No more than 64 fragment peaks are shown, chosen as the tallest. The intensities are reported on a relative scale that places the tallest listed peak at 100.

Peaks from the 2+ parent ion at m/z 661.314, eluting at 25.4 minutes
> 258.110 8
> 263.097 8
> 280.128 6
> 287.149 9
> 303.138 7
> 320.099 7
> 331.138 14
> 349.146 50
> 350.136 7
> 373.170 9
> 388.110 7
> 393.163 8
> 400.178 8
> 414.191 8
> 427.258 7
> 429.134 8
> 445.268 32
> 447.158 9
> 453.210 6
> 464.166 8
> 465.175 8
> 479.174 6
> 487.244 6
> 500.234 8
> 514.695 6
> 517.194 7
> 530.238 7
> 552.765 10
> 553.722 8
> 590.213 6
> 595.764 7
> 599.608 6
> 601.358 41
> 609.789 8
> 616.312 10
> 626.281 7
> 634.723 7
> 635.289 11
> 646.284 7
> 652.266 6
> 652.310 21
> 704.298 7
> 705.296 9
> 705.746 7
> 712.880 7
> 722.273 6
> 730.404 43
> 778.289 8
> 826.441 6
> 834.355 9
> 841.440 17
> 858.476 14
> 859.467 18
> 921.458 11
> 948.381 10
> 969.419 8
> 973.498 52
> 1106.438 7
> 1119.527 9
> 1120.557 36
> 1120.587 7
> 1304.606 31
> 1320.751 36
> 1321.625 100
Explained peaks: 445.268: y4 | 601.358: y6 +GV | 730.404: y7 +E | 858.476: y8 +Q | 973.498: y9 +D | 487.244: y9(2+) | 1120.557: y10 +F | 349.146: b3 +NSF | 464.166: b4 +D | 778.289: b7 +QEG | 841.440: y8-17 | 331.138: b3-18 | 447.158: b4-17 | 652.310: precursor-18(2+) | 1321.625: precursor
Peptide call: NSFDQEGVQLGK
Confidence: almost certain, 99%
Modified residues: none; Formula: C56H88N16O21; Monoisotopic mass: 1320.6310 Da; Share of listed intensity explained: 51%; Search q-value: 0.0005

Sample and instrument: Peptides were produced with trypsin as the protease.